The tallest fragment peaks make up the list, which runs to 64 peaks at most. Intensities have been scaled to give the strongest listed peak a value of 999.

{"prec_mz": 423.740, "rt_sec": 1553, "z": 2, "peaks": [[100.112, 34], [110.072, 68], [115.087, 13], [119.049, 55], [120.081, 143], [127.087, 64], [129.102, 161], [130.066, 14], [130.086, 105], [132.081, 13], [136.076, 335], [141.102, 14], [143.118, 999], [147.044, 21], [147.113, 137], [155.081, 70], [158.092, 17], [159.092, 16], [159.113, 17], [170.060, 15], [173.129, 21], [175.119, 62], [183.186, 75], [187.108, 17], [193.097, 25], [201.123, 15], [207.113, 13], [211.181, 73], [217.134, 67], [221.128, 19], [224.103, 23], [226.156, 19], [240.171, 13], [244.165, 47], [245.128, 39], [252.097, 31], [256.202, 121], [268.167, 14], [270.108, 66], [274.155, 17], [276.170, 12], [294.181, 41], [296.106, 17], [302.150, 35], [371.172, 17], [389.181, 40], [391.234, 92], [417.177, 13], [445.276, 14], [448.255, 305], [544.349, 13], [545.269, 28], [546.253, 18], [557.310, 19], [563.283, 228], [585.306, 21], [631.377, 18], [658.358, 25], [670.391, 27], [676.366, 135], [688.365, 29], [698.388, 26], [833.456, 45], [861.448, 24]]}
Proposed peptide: (+57.02)-IIDGPFK
Posterior probability: 85%
Next best: none
Chemical formula: C40H63N9O11; Theoretical neutral mass: 845.4647 Da; Bonds covered: 6 of 6; Precursor neutral mass: 845.465 Da; Stretches of unproven order: none
Labelled peaks:
a1	143.12
y4	448.26
y5	563.28
y1-H2O	129.10
immonium F	120.08
y1	147.11
y6	676.37
a2	256.20
y1-NH3	130.09
y3	391.23
internal GP	155.08
internal PF-CO	217.13
internal DGP	270.11
internal GP-CO	127.09
y2	294.18
internal PF	245.13
internal GPF	302.15
y5-H2O	545.27
y6-H2O	658.36
y5-NH3	546.25
internal DGPF	417.18
y2-H2O	276.17

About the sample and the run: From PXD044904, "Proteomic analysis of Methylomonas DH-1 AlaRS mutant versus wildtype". The specimen is from Methylomonas sp. The sample: strain: DH-1; material: cells; medium: nitrate mineral salts medium with 20% methane. The digest was prepared with trypsin. Peptides were fragmented with HCD and the spectra were recorded on Q Exactive Plus.